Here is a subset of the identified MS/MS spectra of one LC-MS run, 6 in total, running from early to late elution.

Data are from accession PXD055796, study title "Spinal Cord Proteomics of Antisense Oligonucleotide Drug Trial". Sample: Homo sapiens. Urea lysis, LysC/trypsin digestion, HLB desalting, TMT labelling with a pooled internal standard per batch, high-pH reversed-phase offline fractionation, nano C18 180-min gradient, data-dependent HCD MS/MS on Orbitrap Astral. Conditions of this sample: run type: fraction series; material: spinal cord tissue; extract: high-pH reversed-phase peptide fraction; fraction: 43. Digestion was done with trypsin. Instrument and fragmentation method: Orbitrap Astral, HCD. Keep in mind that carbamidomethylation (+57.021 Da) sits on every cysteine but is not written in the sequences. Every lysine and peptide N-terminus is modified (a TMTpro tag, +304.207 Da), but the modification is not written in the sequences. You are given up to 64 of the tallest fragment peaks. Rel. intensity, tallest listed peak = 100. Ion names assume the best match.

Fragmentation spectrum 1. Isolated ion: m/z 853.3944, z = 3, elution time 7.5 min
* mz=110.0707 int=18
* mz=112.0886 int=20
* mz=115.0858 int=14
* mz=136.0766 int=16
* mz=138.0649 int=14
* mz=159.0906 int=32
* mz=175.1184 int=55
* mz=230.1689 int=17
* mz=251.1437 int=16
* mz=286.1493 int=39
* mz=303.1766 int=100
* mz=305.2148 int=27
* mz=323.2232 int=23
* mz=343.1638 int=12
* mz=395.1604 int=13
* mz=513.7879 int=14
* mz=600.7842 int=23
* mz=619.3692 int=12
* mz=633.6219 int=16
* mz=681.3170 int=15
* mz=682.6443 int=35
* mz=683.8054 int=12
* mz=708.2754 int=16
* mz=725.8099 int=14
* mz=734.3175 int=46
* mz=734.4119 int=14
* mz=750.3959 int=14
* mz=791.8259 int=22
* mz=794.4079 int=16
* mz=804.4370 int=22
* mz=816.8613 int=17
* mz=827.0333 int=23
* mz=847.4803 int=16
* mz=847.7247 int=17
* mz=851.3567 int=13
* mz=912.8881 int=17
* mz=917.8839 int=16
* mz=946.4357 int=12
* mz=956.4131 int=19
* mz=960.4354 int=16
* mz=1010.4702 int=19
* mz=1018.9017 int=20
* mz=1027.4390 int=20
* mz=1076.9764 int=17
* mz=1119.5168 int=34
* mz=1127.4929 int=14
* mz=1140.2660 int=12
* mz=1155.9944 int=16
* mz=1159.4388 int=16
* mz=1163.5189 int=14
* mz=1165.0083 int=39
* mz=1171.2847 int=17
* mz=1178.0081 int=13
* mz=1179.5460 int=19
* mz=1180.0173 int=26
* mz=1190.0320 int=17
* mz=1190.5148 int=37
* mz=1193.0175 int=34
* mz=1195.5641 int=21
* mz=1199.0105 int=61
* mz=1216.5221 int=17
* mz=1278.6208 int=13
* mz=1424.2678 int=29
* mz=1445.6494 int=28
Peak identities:
Imm-Y	136.0766
Imm-W	159.0906
y1+	175.1184
y2-NH3+	286.1493
y2+	303.1766
whole tag	305.2148
internal NDL	343.1638
b3+	619.3692
b4+	734.4119
y12++	791.8259
b5+	847.4803
precursor-NH3+++	847.7247
y14++	912.8881
y7+	1010.4702
y16-NH3++	1018.9017
y16++	1027.4390
y17++	1076.9764
y9+	1195.5641
y11+	1445.6494
Sequences that fit: {"TVNDLEDSYGQQWTYEQR and a sodium ion in place of a proton (+21.982 Da), position not fixed by the fragments": "90%"}

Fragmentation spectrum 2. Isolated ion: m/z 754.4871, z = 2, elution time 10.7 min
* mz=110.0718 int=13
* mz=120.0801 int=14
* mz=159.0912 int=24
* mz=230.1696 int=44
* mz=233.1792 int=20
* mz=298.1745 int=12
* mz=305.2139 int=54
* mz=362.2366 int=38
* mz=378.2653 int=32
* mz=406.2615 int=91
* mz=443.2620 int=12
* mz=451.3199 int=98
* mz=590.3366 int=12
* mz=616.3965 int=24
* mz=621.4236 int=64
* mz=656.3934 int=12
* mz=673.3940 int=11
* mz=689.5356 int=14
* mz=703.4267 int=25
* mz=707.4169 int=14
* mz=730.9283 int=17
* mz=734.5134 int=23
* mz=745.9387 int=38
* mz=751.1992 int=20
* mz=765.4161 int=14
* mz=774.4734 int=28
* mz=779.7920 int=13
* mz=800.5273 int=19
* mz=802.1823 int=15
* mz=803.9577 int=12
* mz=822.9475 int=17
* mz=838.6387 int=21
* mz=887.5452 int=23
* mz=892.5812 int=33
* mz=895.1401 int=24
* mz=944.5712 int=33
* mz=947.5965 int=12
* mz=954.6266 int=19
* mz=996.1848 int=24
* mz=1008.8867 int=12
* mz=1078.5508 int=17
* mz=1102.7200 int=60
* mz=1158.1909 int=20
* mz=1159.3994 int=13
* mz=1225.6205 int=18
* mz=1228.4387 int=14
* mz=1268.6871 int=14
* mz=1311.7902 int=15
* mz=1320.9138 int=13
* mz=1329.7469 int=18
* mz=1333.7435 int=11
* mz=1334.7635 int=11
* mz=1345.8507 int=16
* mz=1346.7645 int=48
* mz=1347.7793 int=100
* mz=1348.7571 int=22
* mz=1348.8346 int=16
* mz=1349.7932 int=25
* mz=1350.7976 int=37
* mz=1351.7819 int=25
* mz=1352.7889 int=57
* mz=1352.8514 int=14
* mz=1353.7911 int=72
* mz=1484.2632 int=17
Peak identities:
internal PLS	298.1745
whole tag	305.2139
a1+	378.2653
b1+	406.2615
y1+	451.3199
b3+	616.3965
y3+	621.4236
b4+	703.4267
y4+	734.5134
b5+	774.4734
b6+	887.5452
y6+	892.5812
b7+	944.5712
y8+	1102.7200
Sequences that fit: {"TPLSALGLK": "99%"}
Mods: only the fixed ones
Mass error: -2.3 ppm
Backbone bonds with an ion: 7 of 8
Stretches of unproven order: P2-L3

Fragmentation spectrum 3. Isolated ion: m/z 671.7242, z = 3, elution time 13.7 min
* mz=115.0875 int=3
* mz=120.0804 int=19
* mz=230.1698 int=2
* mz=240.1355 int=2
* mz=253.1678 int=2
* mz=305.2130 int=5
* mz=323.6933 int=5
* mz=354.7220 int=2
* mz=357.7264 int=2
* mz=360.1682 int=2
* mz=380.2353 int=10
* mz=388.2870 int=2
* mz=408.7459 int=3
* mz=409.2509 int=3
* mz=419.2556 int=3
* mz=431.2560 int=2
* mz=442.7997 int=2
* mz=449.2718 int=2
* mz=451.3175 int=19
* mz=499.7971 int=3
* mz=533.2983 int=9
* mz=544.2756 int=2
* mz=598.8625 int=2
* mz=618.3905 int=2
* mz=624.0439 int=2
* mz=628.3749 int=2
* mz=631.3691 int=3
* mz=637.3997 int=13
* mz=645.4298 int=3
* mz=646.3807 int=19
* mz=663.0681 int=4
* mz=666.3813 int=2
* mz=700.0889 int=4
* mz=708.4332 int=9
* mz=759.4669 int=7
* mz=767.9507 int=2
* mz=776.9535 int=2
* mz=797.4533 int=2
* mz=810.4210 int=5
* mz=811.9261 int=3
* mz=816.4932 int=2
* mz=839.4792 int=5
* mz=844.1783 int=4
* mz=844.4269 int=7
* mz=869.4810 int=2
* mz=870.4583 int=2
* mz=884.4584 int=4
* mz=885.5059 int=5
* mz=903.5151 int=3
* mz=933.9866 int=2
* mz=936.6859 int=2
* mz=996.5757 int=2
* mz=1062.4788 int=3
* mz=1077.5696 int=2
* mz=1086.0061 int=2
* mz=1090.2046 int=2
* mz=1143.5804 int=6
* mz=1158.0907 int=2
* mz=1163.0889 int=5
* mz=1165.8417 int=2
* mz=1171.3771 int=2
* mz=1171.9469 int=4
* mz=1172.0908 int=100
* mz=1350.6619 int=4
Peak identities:
whole tag	305.2130
y3++	354.7220
b1+	419.2556
y1+	451.3175
b2+	533.2983
a3+	618.3905
b3-H2O+	628.3749
y2+	637.3997
b3+	646.3807
y3+	708.4332
b4+	759.4669
b5+	816.4932
y4+	839.4792
b6-H2O+	885.5059
b6+	903.5151
Sequences that fit: {"NNLLGSLRMAWK as its M+2 isotope": "90%"}
Mods: only the fixed ones
Backbone bonds with an ion: 10 of 11
Stretches of unproven order: L7-R8

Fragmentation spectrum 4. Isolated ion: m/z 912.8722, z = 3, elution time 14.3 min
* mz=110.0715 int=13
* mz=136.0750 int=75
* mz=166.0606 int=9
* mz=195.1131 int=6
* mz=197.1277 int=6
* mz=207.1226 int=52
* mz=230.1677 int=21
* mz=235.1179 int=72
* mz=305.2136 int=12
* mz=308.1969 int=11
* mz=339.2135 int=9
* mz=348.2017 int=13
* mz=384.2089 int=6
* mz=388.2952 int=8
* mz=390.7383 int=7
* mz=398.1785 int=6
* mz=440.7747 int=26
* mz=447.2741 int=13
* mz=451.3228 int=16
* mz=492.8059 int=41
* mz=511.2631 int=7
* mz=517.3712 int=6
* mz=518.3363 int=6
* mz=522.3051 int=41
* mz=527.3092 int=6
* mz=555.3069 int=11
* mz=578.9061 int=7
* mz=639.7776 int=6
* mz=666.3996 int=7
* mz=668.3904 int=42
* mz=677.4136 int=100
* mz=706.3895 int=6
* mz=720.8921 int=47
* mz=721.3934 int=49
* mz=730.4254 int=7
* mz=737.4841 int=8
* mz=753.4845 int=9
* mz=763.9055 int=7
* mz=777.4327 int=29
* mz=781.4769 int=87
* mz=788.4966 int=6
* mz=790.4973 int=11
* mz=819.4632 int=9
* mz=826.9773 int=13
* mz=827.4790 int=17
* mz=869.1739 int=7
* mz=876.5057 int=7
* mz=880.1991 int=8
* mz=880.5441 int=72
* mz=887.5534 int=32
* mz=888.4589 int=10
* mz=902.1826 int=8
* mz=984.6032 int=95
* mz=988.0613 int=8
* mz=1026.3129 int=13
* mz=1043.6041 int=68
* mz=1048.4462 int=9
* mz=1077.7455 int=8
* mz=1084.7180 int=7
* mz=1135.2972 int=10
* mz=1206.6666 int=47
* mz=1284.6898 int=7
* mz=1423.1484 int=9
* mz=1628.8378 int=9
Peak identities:
Imm-H	110.0715
Imm-Y	136.0750
internal PP	195.1131
internal VP	197.1277
internal PH-CO	207.1226
internal PH	235.1179
whole tag	305.2136
internal PPL	308.1969
y3++	339.2135
internal PHI	348.2017
internal YPH	398.1785
y1+	451.3228
y6++	492.8059
internal YPHI	511.2631
a2+	527.3092
b2+	555.3069
b3+	668.3904
y3+	677.4136
b9++	720.8921
b9++ isotope	721.3934
a4+	753.4845
b10++	777.4327
b4+	781.4769
y4+	790.4973
b11++	826.9773
b11++ isotope	827.4790
b12++	876.5057
b5+	880.5441
y5+	887.5534
y6+	984.6032
b6+	1043.6041
b7+	1206.6666
Sequences that fit: {"SYLLVYYPHIVVPPLPEK as its M+1 isotope": "99%"}
Mods: only the fixed ones
Backbone bonds with an ion: 14 of 17
Stretches of unproven order: S1-Y2, P8-H9, P16-E17

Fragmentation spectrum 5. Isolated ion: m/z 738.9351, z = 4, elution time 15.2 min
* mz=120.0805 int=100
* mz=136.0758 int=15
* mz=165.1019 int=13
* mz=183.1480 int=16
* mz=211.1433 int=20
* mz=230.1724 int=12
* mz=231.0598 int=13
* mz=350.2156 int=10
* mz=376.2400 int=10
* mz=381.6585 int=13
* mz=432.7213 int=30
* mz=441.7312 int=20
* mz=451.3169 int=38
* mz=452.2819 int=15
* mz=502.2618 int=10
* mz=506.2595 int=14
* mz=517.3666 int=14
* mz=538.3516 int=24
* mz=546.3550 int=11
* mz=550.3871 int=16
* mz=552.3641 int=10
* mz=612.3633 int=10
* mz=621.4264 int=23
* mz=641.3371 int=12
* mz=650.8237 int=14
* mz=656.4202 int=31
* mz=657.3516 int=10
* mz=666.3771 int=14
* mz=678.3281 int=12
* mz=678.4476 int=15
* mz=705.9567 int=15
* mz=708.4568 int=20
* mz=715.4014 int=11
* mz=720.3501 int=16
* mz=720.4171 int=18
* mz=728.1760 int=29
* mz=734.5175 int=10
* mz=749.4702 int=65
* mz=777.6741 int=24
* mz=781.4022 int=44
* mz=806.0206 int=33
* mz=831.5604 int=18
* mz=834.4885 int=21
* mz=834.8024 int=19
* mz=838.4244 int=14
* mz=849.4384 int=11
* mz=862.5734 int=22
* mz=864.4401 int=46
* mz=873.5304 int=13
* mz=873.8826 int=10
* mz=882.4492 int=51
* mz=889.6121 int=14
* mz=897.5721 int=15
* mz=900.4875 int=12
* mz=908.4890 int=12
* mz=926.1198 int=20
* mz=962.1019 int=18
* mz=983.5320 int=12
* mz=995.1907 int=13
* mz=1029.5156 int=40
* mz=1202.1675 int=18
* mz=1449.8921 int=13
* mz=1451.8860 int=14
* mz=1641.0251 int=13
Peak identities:
Imm-F	120.0805
internal PI-CO	183.1480
internal PI	211.1433
internal DD	231.0598
y1+	451.3169
b1+	452.2819
y2+	550.3871
y3+	621.4264
y9++	656.4202
b3+	666.3771
y10++	705.9567
y4+	734.5175
y11++	749.4702
b4+	781.4022
y12++	806.0206
y5+	831.5604
b5-H2O+	864.4401
b5+	882.4492
y15++	962.1019
b6+	1029.5156
Sequences that fit: {"FVDDTFQAILSVNRPIPIAVK as its M+1 isotope": "99%"}
Mods: only the fixed ones
Backbone bonds with an ion: 14 of 20
Stretches of unproven order: V2-D3, Q7-I9, N13-I16

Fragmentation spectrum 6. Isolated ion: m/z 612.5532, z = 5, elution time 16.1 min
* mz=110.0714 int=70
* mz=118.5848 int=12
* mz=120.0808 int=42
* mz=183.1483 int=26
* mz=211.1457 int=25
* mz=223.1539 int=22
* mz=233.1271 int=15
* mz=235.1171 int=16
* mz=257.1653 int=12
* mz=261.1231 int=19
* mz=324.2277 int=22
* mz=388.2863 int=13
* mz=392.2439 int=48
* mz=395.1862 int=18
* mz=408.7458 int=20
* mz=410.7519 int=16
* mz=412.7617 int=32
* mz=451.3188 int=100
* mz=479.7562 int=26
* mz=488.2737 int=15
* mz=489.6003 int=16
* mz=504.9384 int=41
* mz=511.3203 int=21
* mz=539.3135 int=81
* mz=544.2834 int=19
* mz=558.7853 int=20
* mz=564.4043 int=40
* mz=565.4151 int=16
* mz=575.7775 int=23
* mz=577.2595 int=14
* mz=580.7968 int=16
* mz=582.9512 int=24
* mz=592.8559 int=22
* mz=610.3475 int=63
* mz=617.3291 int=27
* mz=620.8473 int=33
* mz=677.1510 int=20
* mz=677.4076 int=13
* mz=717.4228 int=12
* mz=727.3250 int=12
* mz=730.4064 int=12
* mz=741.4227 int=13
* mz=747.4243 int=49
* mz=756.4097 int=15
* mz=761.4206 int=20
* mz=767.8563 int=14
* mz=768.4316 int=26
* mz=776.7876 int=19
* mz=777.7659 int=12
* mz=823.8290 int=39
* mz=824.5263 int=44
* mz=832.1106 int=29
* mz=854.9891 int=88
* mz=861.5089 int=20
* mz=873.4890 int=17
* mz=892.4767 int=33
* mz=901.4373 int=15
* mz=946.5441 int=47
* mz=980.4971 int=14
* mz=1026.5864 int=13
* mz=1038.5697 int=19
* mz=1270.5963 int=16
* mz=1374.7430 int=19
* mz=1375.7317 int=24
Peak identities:
Imm-H	110.0714
Imm-F	120.0808
internal PIL	324.2277
b1+	392.2439
y4++	412.7617
y1+	451.3188
a2+	511.3203
b2+	539.3135
y2+	564.4043
b3+	610.3475
b18+++	777.7659
y4+	824.5263
b19+++	832.1106
b13++	854.9891
Sequences that fit: {"SFAPILPHLAEEVFQHIPYIK as its M+1 isotope": "85%"}
Mods: only the fixed ones
Backbone bonds with an ion: 8 of 20
Stretches of unproven order: P4-V13, F14-I17